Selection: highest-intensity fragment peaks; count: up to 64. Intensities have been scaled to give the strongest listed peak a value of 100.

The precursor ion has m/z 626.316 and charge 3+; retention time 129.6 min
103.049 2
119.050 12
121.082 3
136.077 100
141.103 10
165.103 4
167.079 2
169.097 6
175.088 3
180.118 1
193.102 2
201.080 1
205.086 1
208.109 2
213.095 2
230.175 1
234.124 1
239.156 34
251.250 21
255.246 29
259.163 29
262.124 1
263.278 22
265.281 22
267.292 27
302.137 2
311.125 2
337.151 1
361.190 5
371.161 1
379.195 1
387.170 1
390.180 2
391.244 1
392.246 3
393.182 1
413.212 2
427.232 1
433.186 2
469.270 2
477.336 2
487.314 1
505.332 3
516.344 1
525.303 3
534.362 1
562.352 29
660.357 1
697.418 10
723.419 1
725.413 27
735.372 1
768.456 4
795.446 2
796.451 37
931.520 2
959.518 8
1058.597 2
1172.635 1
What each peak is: y2 +AD at 205.086 | y3 +P at 302.137 | b1 +(tmtpro)-S at 392.246 | b2 +L at 505.332 | b3 +G at 562.352 | b4 +Y at 725.413 | b5 +A at 796.451 | b6 +Y at 959.518 | b7 +V at 1058.597 | b8 +N at 1172.635 | b2-H2O at 487.314 | a2 at 477.336 | a3 at 534.362 | a4 at 697.418 | a5 at 768.456 | a6 at 931.520 | int(PA-CO) at 141.103 | int(PA) at 169.097 | int(VNF) at 361.190 | int(NFQ) at 390.180 | immonium Y at 136.077
Assignment: (tmtpro)-SLGYAYVNFQQPAD
Confidence in the match: confident, 99%
Explained intensity: 51%
Bonds covered: 10 of 13
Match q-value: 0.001
Precursor neutral mass: 1875.926 Da
Peptide ends: one end was not made by the enzyme

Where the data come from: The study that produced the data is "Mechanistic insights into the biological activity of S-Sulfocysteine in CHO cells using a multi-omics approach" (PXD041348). The biological source of the sample is Cricetulus griseus. Cleaved with trypsin. Spectrometer: timsTOF Pro.